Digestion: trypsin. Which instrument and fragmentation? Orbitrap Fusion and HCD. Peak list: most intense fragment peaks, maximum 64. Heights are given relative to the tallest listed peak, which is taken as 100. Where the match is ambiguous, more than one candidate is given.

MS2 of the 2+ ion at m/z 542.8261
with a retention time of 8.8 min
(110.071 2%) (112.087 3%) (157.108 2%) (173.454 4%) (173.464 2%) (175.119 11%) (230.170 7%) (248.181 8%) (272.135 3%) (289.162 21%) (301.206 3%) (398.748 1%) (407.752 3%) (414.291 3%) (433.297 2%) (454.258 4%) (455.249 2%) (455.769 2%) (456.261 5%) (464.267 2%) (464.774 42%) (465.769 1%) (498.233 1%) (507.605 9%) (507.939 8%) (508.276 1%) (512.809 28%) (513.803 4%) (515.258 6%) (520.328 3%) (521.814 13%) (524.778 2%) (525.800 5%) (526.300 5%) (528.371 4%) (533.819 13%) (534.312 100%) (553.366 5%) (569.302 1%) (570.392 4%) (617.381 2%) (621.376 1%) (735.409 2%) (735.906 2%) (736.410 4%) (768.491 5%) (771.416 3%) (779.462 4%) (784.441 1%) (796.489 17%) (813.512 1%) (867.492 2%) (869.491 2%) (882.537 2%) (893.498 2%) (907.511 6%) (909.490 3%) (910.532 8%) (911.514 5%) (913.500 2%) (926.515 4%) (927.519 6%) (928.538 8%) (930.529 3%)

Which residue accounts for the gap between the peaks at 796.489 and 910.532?
Difference 114.043, in line with asparagine (N) (residue mass 114.043).

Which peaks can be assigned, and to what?
175.119	y1
289.162	y2
515.258	y4
784.441	y6
301.206	b1
414.291	b2
570.392	b3
796.489	b5
398.748	b5^2
910.532	b6
455.769	b6^2
157.108	y1-H2O
272.135	y2-NH3
498.233	y4-NH3
553.366	b3-NH3
779.462	b5-NH3
893.498	b6-NH3
768.491	a5
882.537	a6
533.819	p-H2O^2
534.312	p-NH3^2
112.087	R-NH3 immonium
230.170	cleaved tag

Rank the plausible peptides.
(tmt)-AIRPENR
Chance of being right: 95%
Alternative assignments: nothing close

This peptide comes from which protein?
Emerin (EMD, P50402), residues 205 to 211.

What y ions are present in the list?
y1, y2, y4 and y6.

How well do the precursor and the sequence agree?
The error is +2.3 ppm relative to the theoretical m/z of 542.8249.

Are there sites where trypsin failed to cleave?
Missed sites: 0.